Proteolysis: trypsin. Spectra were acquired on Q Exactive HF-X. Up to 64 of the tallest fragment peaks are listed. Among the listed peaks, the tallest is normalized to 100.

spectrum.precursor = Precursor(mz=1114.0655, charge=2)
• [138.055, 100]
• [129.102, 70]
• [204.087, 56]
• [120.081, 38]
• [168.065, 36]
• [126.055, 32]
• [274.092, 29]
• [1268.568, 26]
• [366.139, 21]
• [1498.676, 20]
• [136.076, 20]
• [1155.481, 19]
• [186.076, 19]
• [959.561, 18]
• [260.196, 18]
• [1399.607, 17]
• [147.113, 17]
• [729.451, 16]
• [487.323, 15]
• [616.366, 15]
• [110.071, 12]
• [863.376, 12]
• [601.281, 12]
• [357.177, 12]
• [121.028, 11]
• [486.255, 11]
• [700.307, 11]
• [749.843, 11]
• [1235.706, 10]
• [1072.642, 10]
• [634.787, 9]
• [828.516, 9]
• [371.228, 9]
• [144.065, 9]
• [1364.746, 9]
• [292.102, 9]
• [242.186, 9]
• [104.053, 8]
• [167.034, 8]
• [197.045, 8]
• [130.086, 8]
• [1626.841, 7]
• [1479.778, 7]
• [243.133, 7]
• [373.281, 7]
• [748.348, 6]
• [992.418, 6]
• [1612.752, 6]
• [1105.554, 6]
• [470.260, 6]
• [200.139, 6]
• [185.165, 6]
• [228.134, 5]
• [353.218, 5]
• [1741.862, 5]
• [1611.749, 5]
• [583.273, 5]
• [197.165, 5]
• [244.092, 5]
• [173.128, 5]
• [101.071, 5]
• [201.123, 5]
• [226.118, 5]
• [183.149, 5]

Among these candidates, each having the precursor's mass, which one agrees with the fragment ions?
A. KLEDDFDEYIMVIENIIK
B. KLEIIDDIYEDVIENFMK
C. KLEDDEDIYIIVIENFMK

A, peptide KLEDDFDEYIMVIENIIK.

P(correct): 99%
Ion assignments: 129.102 = y(1)-18; 120.081 = Imm-F; 1268.568 = b(10); 1498.676 = b(12); 136.076 = Imm-Y; 1155.481 = b(9); 959.561 = y(8); 260.196 = y(2); 1399.607 = b(11); 147.113 = y(1); 729.451 = y(6); 487.323 = y(4); 616.366 = y(5); 863.376 = b(7); 601.281 = b(5); 357.177 = internal IEN; 486.255 = b(4); 700.307 = b(11)^2; 749.843 = b(12)^2; 1235.706 = y(10); 1072.642 = y(9); 634.787 = b(10)^2; 828.516 = y(7); 371.228 = b(3); 1364.746 = y(11); 242.186 = b(2); 104.053 = Imm-M; 130.086 = y(1)-17; 1626.841 = y(13); 1479.778 = y(12); 243.133 = internal LE; 373.281 = y(3); 748.348 = b(6); 992.418 = b(8); 1612.752 = b(13) isotope; 1105.554 = prec-17^2; 470.260 = internal IENI; 200.139 = internal NI-28; 228.134 = internal NI; 353.218 = b(3)-18; 1741.862 = y(14); 1611.749 = b(13); 583.273 = b(5)-18; 244.092 = internal EN